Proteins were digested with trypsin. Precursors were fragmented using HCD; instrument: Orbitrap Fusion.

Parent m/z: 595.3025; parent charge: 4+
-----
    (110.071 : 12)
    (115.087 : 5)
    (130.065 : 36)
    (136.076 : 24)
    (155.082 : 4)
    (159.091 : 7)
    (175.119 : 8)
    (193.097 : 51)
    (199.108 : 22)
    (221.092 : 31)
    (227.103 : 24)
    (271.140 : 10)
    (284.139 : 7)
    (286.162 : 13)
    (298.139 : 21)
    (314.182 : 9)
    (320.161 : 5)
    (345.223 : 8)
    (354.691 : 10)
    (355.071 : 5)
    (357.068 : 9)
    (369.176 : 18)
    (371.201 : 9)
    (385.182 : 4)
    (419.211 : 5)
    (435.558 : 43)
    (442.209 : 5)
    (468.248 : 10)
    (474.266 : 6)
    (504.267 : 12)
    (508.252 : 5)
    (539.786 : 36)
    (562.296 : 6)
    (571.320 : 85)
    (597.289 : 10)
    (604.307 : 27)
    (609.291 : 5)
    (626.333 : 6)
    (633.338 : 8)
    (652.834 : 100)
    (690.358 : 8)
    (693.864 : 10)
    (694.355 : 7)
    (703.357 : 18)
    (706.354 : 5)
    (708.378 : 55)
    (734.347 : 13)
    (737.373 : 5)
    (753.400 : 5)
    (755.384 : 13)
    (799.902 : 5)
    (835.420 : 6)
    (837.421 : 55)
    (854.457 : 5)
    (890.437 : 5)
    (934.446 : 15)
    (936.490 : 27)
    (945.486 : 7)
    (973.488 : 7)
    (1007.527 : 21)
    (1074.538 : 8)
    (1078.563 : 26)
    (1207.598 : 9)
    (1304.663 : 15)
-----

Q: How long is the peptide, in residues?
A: 21 residues in total.

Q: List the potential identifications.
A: GYVK[+114.0429]AGPWTPEAAVEHPEAVR [almost certain, 99%]

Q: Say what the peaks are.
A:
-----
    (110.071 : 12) [immonium H]
    (115.087 : 5) [none]
    (130.065 : 36) [none]
    (136.076 : 24) [immonium Y]
    (155.082 : 4) [internal GP]
    (159.091 : 7) [immonium W]
    (175.119 : 8) [y1+]
    (193.097 : 51) [a2+]
    (199.108 : 22) [internal TP]
    (221.092 : 31) [b2+]
    (227.103 : 24) [internal PE]
    (271.140 : 10) [none]
    (284.139 : 7) [internal PW]
    (286.162 : 13) [y5++]
    (298.139 : 21) [internal PEA]
    (314.182 : 9) [internal K[+114.0429]A]
    (320.161 : 5) [b3+]
    (345.223 : 8) [y3+]
    (354.691 : 10) [y6++]
    (355.071 : 5) [none]
    (357.068 : 9) [none]
    (369.176 : 18) [internal PEAA]
    (371.201 : 9) [internal K[+114.0429]AG]
    (385.182 : 4) [none]
    (419.211 : 5) [y7++]
    (435.558 : 43) [y12+++]
    (442.209 : 5) [internal GPWT]
    (468.248 : 10) [internal PEAAV]
    (474.266 : 6) [y4+]
    (504.267 : 12) [y9++]
    (508.252 : 5) [none]
    (539.786 : 36) [y10++]
    (562.296 : 6) [b4+]
    (571.320 : 85) [y5+]
    (597.289 : 10) [internal PEAAVE]
    (604.307 : 27) [y11++]
    (609.291 : 5) [none]
    (626.333 : 6) [none]
    (633.338 : 8) [b5+]
    (652.834 : 100) [y12++]
    (690.358 : 8) [b6+]
    (693.864 : 10) [none]
    (694.355 : 7) [y13-H2O++]
    (703.357 : 18) [y13++]
    (706.354 : 5) [none]
    (708.378 : 55) [y6+]
    (734.347 : 13) [none]
    (737.373 : 5) [none]
    (753.400 : 5) [none]
    (755.384 : 13) [none]
    (799.902 : 5) [none]
    (835.420 : 6) [none]
    (837.421 : 55) [y7+]
    (854.457 : 5) [none]
    (890.437 : 5) [none]
    (934.446 : 15) [none]
    (936.490 : 27) [y8+]
    (945.486 : 7) [none]
    (973.488 : 7) [b8+]
    (1007.527 : 21) [y9+]
    (1074.538 : 8) [b9+]
    (1078.563 : 26) [y10+]
    (1207.598 : 9) [y11+]
    (1304.663 : 15) [y12+]
-----

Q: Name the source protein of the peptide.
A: Betaine--homocysteine S-methyltransferase 1 (Bhmt, O35490), residues 37 to 57 (other genes whose proteins hold it: 1).